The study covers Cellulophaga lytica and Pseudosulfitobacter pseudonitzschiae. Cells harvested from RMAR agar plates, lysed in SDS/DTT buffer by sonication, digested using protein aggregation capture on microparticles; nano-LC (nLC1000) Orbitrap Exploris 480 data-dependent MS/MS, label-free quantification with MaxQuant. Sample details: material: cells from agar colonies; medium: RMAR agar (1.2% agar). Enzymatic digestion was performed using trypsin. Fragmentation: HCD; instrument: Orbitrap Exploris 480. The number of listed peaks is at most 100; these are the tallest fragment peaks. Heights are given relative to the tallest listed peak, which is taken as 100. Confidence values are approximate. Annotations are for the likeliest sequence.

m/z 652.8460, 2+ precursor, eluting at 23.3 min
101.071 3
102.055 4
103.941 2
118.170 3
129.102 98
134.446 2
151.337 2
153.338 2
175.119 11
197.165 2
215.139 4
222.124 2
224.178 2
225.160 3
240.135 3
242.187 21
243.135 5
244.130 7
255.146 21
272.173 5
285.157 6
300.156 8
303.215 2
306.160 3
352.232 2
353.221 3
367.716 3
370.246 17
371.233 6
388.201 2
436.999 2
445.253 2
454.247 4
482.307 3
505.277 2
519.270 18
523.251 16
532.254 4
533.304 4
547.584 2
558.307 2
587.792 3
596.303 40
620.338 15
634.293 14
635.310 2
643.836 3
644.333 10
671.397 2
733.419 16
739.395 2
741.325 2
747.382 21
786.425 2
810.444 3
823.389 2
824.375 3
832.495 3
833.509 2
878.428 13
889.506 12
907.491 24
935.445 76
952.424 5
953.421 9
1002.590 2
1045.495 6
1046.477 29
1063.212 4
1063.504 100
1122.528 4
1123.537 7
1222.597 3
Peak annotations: 101.071: imm. Q, 175.119: y1, 224.178: b2-18, 225.160: b2-17, 242.187: b2, 306.160: y2, 352.232: b3-18, 353.221: b3-17, 370.246: b3, 388.201: y3-17, 519.270: y4, 523.251: y9-18(2+), 532.254: y9(2+), 558.307: b5, 587.792: y10-17(2+), 596.303: y10(2+), 634.293: y5, 643.836: precursor-18(2+), 644.333: precursor-17(2+), 671.397: b6, 747.382: y6, 786.425: b7, 878.428: y7, 935.445: y8, 1045.495: y9-18, 1046.477: y9-17, 1063.504: y9
Proposed peptide: LKQGMLDNVMR, 0.99
Modified residues: none
Calculated mass: 1303.6741 Da
Backbone bonds with an ion: 9 of 10
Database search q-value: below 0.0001
From protein: Glutamate dehydrogenase (Celly_1161, F0RFP1)
Residues: 9-19
Organism: Cellulophaga lytica
Neutral mass: 1303.677 Da
Stretches of unproven order: N8-V9